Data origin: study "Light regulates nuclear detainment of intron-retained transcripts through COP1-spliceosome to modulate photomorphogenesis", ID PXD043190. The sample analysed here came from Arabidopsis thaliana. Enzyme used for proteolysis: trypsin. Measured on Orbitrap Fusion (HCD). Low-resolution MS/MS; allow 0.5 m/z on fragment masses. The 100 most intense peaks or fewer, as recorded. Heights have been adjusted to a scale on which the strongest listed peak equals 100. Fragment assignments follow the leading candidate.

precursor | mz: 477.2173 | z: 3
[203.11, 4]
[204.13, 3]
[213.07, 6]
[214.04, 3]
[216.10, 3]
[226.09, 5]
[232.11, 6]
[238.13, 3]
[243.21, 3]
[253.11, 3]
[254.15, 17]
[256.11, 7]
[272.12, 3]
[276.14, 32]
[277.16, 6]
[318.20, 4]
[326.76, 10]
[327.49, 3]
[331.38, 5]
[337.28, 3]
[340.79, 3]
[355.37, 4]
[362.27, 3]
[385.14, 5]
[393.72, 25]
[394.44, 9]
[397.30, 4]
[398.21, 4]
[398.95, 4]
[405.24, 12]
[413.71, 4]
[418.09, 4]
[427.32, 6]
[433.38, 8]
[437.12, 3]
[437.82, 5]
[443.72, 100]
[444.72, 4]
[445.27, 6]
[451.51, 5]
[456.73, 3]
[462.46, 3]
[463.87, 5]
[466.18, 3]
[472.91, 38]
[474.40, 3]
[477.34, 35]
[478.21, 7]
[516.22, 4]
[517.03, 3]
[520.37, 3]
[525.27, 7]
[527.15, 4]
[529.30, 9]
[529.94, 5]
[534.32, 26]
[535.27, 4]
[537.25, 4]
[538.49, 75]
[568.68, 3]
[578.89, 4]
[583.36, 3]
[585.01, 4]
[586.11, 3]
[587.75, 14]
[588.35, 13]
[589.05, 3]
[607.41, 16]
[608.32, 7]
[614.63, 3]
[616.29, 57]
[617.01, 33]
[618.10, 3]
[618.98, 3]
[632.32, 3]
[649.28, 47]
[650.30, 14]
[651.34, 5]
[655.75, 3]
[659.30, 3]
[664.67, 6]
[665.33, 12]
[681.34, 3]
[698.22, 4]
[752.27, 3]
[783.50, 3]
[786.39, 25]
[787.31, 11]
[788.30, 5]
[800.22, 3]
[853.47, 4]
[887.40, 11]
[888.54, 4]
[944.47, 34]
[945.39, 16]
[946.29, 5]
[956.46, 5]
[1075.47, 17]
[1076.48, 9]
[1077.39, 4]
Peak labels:
- 276.14: y2 +TR
- 405.24: y3 +E
- 534.32: y4 +E
- 649.28: y5 +D
- 786.39: y6 +H
- 393.72: y6++
- 887.40: y7 +T
- 944.47: y8 +G
- 472.91: y8++
- 1075.47: y9 +M
- 538.49: y9++
- 587.75: y10++ +V
- 616.29: y11++ +G
- 256.11: b3 +TPG
- 516.22: y4-H2O
- 632.32: y5-NH3
- 529.30: y9-H2O++
- 607.41: y11-H2O++
- 238.13: b3-H2O
- 443.72: y12+++ or y7++
- 535.27: y4 iso1
- 650.30: y5 iso1
- 787.31: y6 iso1
- 888.54: y7 iso1
- 945.39: y8 iso1
- 1076.48: y9 iso1
Best hit: TPGVMGTHDEETR (99%)
Residues the ladder does not order: T1-P2, T12-R13